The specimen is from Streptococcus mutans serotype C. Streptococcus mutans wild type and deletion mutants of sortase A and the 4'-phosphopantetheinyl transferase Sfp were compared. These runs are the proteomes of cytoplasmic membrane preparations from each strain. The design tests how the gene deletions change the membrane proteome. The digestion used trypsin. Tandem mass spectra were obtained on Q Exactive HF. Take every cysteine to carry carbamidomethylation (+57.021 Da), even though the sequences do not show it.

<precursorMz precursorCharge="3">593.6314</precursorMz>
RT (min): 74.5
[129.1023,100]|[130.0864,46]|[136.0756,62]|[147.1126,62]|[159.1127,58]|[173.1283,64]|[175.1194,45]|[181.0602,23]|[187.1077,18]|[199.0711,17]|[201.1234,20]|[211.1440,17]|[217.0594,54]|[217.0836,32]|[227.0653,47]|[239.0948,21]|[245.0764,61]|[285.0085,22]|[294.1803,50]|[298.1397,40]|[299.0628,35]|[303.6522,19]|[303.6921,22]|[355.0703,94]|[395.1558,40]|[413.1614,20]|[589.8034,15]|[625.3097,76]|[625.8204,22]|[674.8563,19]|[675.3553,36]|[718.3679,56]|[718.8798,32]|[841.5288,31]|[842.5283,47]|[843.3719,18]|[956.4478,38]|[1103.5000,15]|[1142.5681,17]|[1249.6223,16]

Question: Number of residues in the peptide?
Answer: Residue count: 15.

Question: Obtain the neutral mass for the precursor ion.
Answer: The m/z less the proton mass (1.00728), all multiplied by 3, is 1777.872 Da.

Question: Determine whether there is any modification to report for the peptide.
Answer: Negative.

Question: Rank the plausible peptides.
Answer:
1. EDVSVAGWDREQLFK [very high]

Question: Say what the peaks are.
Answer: 129.1023 (y1-H2O); 625.3097 (y10 2+); 147.1126 (y1); 245.0764 (b2); 718.3679 (y12 2+); 294.1803 (y2); 227.0653 (b2-H2O); 130.0864 (y1-NH3); 217.0836 (a2); 413.1614 (b4-H2O); 674.8563 (y11 2+); 1249.6223 (y10); 589.8034 (y9 2+)